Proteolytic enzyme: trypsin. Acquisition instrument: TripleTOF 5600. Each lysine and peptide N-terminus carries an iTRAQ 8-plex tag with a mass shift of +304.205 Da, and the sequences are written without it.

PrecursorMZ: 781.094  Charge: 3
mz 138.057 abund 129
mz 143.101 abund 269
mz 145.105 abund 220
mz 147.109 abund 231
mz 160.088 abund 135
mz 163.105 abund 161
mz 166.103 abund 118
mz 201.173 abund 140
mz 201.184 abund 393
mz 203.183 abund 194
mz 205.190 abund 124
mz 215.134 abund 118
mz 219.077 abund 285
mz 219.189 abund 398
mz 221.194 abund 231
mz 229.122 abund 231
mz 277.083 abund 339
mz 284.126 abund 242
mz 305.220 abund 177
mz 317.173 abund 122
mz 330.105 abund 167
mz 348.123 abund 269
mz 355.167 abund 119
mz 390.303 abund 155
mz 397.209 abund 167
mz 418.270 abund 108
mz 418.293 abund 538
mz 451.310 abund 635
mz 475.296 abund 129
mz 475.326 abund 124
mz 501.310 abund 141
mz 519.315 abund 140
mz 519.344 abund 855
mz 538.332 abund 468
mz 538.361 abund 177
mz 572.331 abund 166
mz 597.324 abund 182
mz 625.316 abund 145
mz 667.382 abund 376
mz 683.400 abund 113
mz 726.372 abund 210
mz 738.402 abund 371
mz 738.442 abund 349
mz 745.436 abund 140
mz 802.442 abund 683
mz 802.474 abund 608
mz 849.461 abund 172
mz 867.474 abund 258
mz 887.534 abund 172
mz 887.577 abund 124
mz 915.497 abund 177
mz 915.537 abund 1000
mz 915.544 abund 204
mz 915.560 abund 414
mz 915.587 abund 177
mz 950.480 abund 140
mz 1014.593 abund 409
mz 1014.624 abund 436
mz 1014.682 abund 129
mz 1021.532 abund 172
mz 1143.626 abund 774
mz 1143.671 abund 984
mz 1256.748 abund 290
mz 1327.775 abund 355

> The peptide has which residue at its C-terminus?
Lysine, symbol K.

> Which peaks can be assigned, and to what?
284.126: internal PEG
348.123: internal AM[Oxidation]E
390.303: a1
397.209: internal PEGL
418.293: b1
451.310: y1
519.344: b2
538.361: y2
625.316: internal PEGLVE
667.382: y3
738.442: y4
745.436: b4
802.474: b5
849.461: y5-H2O
867.474: y5
915.544: b6
1014.624: b7
1143.671: b8
1256.748: b9
1327.775: b10

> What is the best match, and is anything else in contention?
* ITPEGLVEIAM[Oxidation]EAESK [99%]

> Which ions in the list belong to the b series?
b1, b2, b4, b5, b6, b7, b8, b9 and b10.